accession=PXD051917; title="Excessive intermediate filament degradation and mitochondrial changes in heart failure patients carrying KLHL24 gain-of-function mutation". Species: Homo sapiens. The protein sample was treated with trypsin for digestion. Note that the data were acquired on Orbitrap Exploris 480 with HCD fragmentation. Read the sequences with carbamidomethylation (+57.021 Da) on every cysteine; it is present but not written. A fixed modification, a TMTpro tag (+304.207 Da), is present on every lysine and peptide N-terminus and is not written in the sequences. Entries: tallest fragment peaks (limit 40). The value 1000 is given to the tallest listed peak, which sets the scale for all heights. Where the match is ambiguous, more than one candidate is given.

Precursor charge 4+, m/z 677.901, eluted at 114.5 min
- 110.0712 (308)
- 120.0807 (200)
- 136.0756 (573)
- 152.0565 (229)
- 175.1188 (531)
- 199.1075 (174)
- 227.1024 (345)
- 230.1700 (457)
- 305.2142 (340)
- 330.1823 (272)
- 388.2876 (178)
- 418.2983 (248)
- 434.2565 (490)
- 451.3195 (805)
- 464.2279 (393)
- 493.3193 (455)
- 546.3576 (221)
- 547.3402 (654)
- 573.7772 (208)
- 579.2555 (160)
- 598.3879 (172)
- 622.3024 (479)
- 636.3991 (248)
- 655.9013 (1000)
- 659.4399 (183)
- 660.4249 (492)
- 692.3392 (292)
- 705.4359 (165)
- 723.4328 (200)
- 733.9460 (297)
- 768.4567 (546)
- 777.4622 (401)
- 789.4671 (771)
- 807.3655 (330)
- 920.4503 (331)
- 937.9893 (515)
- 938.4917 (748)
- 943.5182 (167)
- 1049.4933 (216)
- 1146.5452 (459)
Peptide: KTFPLDVGSIVGYSGQK
P(correct): 99%
Competing matches: n/a
PTMs: only the fixed ones
Elemental formula: C106[13C]21H205N23[15N]6O34
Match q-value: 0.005
Protein match: Prolyl endopeptidase (PREP, P48147)
Organism: Homo sapiens
Precursor neutral mass: 2707.575 Da
Specificity: one end was not made by the enzyme
Residues the ladder does not order: K1-F3, P4-L5, I10-V11, G12-Y13, G15-Q16
Peaks accounted for: [(120.0807, "immonium F"), (136.0756, "immonium Y"), (305.2142, "tag ion"), (451.3195, "y1"), (493.3193, "b3^2"), (598.3879, "b5^2"), (636.3991, "y3"), (655.9013, "b6^2"), (705.4359, "b7^2"), (723.4328, "y4"), (733.9460, "b8^2"), (768.4567, "b9-H2O^2"), (777.4622, "b9^2"), (943.5182, "y6")]